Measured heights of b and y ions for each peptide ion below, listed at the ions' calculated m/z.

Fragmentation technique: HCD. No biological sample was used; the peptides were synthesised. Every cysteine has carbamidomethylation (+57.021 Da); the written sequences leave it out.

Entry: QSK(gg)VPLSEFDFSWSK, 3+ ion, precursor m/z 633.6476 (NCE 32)
Mz = 147.113; int = 17; ann = y(1) / Mz = 216.098; int = 9; ann = b(2) / Mz = 234.145; int = 47; ann = y(2) / Mz = 327.682; int = 4; ann = b(5)^2 / Mz = 384.224; int = 4; ann = b(6)^2 /
Mz = 420.224; int = 51; ann = y(3) / Mz = 427.740; int = 4; ann = b(7)^2 / Mz = 458.236; int = 13; ann = b(3) / Mz = 458.714; int = 5; ann = y(7)^2 / Mz = 507.256; int = 75; ann = y(4) /
Mz = 557.304; int = 19; ann = b(4) / Mz = 654.325; int = 93; ann = y(5) / Mz = 671.819; int = 7; ann = y(11)^2 / Mz = 767.441; int = 9; ann = b(6) / Mz = 769.352; int = 100; ann = y(6) /
Mz = 854.473; int = 3; ann = b(7) / Mz = 916.420; int = 97; ann = y(7) / Mz = 983.516; int = 6; ann = b(8) / Mz = 1045.463; int = 30; ann = y(8) / Mz = 1132.495; int = 76; ann = y(9) /
Mz = 1245.579; int = 8; ann = y(10) / Mz = 1342.631; int = 7; ann = y(11)

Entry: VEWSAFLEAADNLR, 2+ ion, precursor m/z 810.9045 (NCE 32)
Mz = 175.119; int = 11; ann = y(1) / Mz = 229.118; int = 38; ann = b(2) / Mz = 288.203; int = 5; ann = y(2) / Mz = 402.246; int = 33; ann = y(3) / Mz = 415.198; int = 12; ann = b(3) /
Mz = 502.230; int = 8; ann = b(4) / Mz = 517.273; int = 17; ann = y(4) / Mz = 560.293; int = 3; ann = y(10)^2 / Mz = 573.267; int = 7; ann = b(5) / Mz = 588.310; int = 30; ann = y(5) /
Mz = 659.347; int = 63; ann = y(6) / Mz = 696.849; int = 2; ann = y(12)^2 / Mz = 720.335; int = 5; ann = b(6) / Mz = 788.390; int = 91; ann = y(7) / Mz = 833.419; int = 3; ann = b(7) /
Mz = 901.474; int = 87; ann = y(8) / Mz = 1048.542; int = 100; ann = y(9) / Mz = 1119.579; int = 51; ann = y(10) / Mz = 1206.611; int = 60; ann = y(11) / Mz = 1392.691; int = 22; ann = y(12) /
Mz = 1521.733; int = 2; ann = y(13)

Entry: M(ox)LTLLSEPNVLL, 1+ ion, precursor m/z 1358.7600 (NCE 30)
Mz = 261.127; int = 53; ann = b(2) / Mz = 362.174; int = 41; ann = b(3) / Mz = 475.258; int = 76; ann = b(4) / Mz = 555.350; int = 100; ann = y(5) / Mz = 588.343; int = 49; ann = b(5) /
Mz = 804.417; int = 18; ann = b(7)

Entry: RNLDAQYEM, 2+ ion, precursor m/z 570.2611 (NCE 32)
Mz = 150.058; int = 26; ann = y(1) / Mz = 250.135; int = 2; ann = b(4)^2 / Mz = 271.151; int = 1; ann = b(2) / Mz = 279.101; int = 4; ann = y(2) / Mz = 285.653; int = 5; ann = b(5)^2 /
Mz = 349.683; int = 2; ann = b(6)^2 / Mz = 384.235; int = 4; ann = b(3) / Mz = 431.214; int = 2; ann = b(7)^2 / Mz = 442.164; int = 2; ann = y(3) / Mz = 499.262; int = 31; ann = b(4) /
Mz = 570.299; int = 30; ann = b(5) / Mz = 698.358; int = 100; ann = b(6) / Mz = 861.421; int = 36; ann = b(7) / Mz = 990.464; int = 23; ann = b(8)

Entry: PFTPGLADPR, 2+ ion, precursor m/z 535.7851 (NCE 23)
Mz = 245.128; int = 15; ann = b(2) / Mz = 272.172; int = 100; ann = y(2) / Mz = 346.176; int = 26; ann = b(3) / Mz = 363.201; int = 2; ann = y(7)^2 / Mz = 413.725; int = 5; ann = y(8)^2 /
Mz = 458.236; int = 1; ann = y(4) / Mz = 613.334; int = 2; ann = b(6) / Mz = 628.341; int = 2; ann = y(6) / Mz = 725.394; int = 34; ann = y(7) / Mz = 799.398; int = 52; ann = b(8) /
Mz = 826.442; int = 15; ann = y(8) / Mz = 973.510; int = 3; ann = y(9)

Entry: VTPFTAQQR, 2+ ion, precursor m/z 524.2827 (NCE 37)
Mz = 175.119; int = 72; ann = y(1) / Mz = 201.123; int = 20; ann = b(2) / Mz = 303.178; int = 9; ann = y(2) / Mz = 424.225; int = 20; ann = y(7)^2 / Mz = 431.236; int = 9; ann = y(3) /
Mz = 502.273; int = 25; ann = y(4) / Mz = 546.292; int = 8; ann = b(5) / Mz = 603.321; int = 100; ann = y(5) / Mz = 750.389; int = 79; ann = y(6) / Mz = 847.442; int = 78; ann = y(7)

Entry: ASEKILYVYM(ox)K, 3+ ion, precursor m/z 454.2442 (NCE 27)
Mz = 147.113; int = 8; ann = y(1) / Mz = 159.076; int = 16; ann = b(2) / Mz = 229.109; int = 3; ann = y(3)^2 / Mz = 278.644; int = 9; ann = y(4)^2 / Mz = 288.119; int = 2; ann = b(3) /
Mz = 294.148; int = 27; ann = y(2) / Mz = 321.695; int = 2; ann = b(6)^2 / Mz = 360.175; int = 6; ann = y(5)^2 / Mz = 416.214; int = 15; ann = b(4) / Mz = 457.212; int = 100; ann = y(3) /
Mz = 529.298; int = 56; ann = b(5) / Mz = 537.307; int = 15; ann = y(8)^2 / Mz = 556.280; int = 74; ann = y(4) / Mz = 601.828; int = 10; ann = y(9)^2 / Mz = 642.382; int = 63; ann = b(6) /
Mz = 645.344; int = 41; ann = y(10)^2 / Mz = 719.343; int = 49; ann = y(5) / Mz = 805.445; int = 36; ann = b(7) / Mz = 832.427; int = 24; ann = y(6) / Mz = 904.514; int = 3; ann = b(8) /
Mz = 945.511; int = 16; ann = y(7) / Mz = 1073.606; int = 2; ann = y(8)

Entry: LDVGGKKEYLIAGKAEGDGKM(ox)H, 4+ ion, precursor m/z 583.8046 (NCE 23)
Mz = 156.077; int = 60; ann = y(1) / Mz = 229.118; int = 40; ann = b(2) / Mz = 523.240; int = 20; ann = y(10)^2 / Mz = 552.308; int = 40; ann = b(10)^2 / Mz = 558.759; int = 80; ann = y(11)^2 /
Mz = 608.850; int = 40; ann = b(11)^2 / Mz = 615.301; int = 100; ann = y(12)^2 / Mz = 615.663; int = 20; ann = b(18)^3 / Mz = 669.011; int = 60; ann = y(19)^3 / Mz = 671.843; int = 20; ann = y(13)^2 /
Mz = 702.033; int = 80; ann = y(20)^3 / Mz = 740.376; int = 40; ann = y(21)^3

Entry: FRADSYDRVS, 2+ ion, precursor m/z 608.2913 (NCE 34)
Mz = 205.118; int = 8; ann = y(2) / Mz = 304.177; int = 21; ann = b(2) / Mz = 361.219; int = 51; ann = y(3) / Mz = 476.246; int = 8; ann = y(4) / Mz = 490.241; int = 57; ann = b(4) /
Mz = 506.236; int = 100; ann = b(8)^2 / Mz = 534.757; int = 11; ann = y(9)^2 / Mz = 555.770; int = 20; ann = b(9)^2 / Mz = 577.273; int = 28; ann = b(5) / Mz = 726.342; int = 67; ann = y(6) /
Mz = 740.336; int = 20; ann = b(6) / Mz = 841.369; int = 18; ann = y(7) / Mz = 855.363; int = 56; ann = b(7) / Mz = 912.406; int = 62; ann = y(8)

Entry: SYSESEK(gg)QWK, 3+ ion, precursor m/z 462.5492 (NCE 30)
Mz = 147.113; int = 79; ann = y(1) / Mz = 251.103; int = 41; ann = b(2) / Mz = 333.192; int = 63; ann = y(2) / Mz = 460.235; int = 34; ann = y(6)^2 / Mz = 461.251; int = 27; ann = y(3) /
Mz = 568.273; int = 29; ann = y(8)^2 / Mz = 703.389; int = 48; ann = y(4) / Mz = 832.431; int = 19; ann = y(5) / Mz = 919.463; int = 100; ann = y(6)